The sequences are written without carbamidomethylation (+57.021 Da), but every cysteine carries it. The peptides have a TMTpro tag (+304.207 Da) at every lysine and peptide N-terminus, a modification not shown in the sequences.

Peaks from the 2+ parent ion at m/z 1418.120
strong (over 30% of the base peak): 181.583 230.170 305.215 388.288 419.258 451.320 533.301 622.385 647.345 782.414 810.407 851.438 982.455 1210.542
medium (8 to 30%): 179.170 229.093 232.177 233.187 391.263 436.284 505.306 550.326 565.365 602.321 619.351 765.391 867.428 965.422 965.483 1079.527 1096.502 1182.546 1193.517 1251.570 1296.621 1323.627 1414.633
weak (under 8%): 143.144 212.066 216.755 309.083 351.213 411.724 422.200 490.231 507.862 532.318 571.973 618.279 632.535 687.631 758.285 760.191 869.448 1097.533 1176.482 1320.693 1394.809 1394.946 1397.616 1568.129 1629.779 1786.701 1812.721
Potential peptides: {"NNNYGDNNIYGDNNS[Phospho]CGNK": "near certain"}
PTMs: phosphorylation on S15
Elemental formula: C100[13C]14H174N31[15N]4O45PS
Monoisotopic mass: 2834.2212 Da
Share of listed intensity explained: 65%
Bonds covered: 13 of 18
Protein: Uncharacterized protein (PF3D7_1223500, A0A144A125)
Protein positions: 3940-3958
Organism: Plasmodium falciparum
Neutral mass: 2834.225 Da
Peaks accounted for: {"y1": 451.320, "y2": 565.365, "y3": 622.385, "y4": 782.414, "b1": 419.258, "b2": 533.301, "b3": 647.345, "b4": 810.407, "b5": 867.428, "b6": 982.455, "b7": 1096.502, "b8": 1210.542, "b9": 1323.627, "y4-NH3": 765.391, "y5-H3PO4": 851.438, "y6-H3PO4": 965.483, "y7-H3PO4": 1079.527, "y9-H3PO4": 1251.570, "y10-H3PO4": 1414.633, "b6-NH3": 965.422, "b8-NH3": 1193.517, "a1": 391.263, "a2": 505.306, "a3": 619.351, "a8": 1182.546, "internal-NN": 229.093, "whole tag": 305.215}

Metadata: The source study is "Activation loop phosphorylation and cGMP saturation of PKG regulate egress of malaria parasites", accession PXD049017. Taxonomy: Plasmodium falciparum 3D7. The sample: strain: 3D7; material: schizonts; treatment: compound 2 for 2 h then washout for 15 min; extract: phosphopeptides (SMOAC TiO2 and Fe-NTA), high pH reversed-phase fraction; tmt mix: PKG-GFP control, pkg T695A and pkg T695E lines (rapamycin treated), 3 biological x 2 technical replicates; fraction: 4. The proteins underwent trypsin digestion. For these measurements the instrument was Orbitrap Eclipse and fragmentation was done by HCD.